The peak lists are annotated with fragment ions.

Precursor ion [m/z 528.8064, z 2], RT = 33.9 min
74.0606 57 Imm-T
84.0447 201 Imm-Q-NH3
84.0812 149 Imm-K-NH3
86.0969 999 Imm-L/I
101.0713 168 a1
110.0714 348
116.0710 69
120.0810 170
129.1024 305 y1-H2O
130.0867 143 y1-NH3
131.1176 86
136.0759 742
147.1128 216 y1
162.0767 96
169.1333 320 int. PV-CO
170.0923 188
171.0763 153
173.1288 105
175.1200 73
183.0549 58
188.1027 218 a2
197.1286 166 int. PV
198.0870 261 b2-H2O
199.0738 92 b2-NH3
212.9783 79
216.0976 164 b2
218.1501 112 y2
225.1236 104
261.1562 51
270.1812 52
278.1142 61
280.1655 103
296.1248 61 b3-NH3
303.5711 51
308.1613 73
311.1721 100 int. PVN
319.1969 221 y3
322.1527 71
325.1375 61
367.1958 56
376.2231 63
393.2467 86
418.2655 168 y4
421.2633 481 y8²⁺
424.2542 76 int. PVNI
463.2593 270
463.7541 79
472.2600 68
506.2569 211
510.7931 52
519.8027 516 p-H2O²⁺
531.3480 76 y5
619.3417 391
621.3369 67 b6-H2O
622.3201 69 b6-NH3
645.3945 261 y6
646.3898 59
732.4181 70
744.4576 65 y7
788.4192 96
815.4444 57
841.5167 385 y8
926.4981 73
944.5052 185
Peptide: QSPVNIVTAK
How sure: 99%
PTMs: none
Monoisotopic mass: 1055.5975 Da
Mass error: +0.7 ppm
Cleavages seen: 8 of 9
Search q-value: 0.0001
Taxon: Bos taurus
Observed mass: 1055.598 Da
Order taken from the database: Q1-S2

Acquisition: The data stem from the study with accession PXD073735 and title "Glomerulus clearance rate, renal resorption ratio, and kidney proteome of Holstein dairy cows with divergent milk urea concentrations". The sample was prepared from Bos taurus. The sample: strain: German Holstein; material: kidney cortex and medulla; medium: total mixed ration, 15% crude protein. Peptides were produced with trypsin as the protease. Spectra were acquired on Q Exactive HF.